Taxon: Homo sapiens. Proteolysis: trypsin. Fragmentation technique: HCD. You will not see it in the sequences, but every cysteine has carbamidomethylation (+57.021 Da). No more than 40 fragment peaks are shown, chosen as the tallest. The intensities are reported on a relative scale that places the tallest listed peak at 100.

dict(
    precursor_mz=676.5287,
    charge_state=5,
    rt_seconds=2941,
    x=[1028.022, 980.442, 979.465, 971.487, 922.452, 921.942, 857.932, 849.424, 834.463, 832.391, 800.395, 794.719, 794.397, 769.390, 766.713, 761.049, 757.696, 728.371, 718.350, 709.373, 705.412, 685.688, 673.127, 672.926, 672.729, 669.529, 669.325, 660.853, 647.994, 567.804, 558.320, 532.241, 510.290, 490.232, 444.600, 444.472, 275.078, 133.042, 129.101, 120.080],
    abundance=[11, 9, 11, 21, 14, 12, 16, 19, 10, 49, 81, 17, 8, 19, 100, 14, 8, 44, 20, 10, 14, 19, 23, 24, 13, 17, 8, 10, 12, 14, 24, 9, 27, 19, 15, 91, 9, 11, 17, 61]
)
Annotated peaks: 705.412 = y6, 834.463 = y7, 510.290 = y9²⁺, 567.804 = y10²⁺, 660.853 = y11²⁺, 857.932 = y14²⁺, 921.942 = y15²⁺, 971.487 = y16²⁺, 647.994 = y16³⁺, 1028.022 = y17²⁺, 685.688 = y17³⁺, 709.373 = y18³⁺, 728.371 = y19³⁺, 766.713 = y20³⁺, 800.395 = y21³⁺, 849.424 = y22³⁺, 558.320 = b5, 718.350 = b6, 832.391 = b7, 979.465 = b8, 490.232 = b8²⁺, 129.101 = y1-H2O, 532.241 = b9-NH3²⁺, 672.729 = prec-H2O⁵⁺, 672.926 = prec-NH3⁵⁺, 275.078 = internal CN, 120.080 = immonium F, 133.042 = immonium C(cam), 673.127 = prec-NH3⁵⁺ M+1, 922.452 = y15²⁺ M+1
Possible identities:
  KTQTVCNFTDGALVQHQEWDGKESTITRK at M+1: medium
  KTQTVCN(+0.98)FTDGALVQHQEWDGKESTITRK: very low
A deamidated peptide is hard to tell from a heavier isotope of the unmodified one.
Protein match: Fatty acid-binding protein 5 (FABP5, Q01469)
Protein's organism: Homo sapiens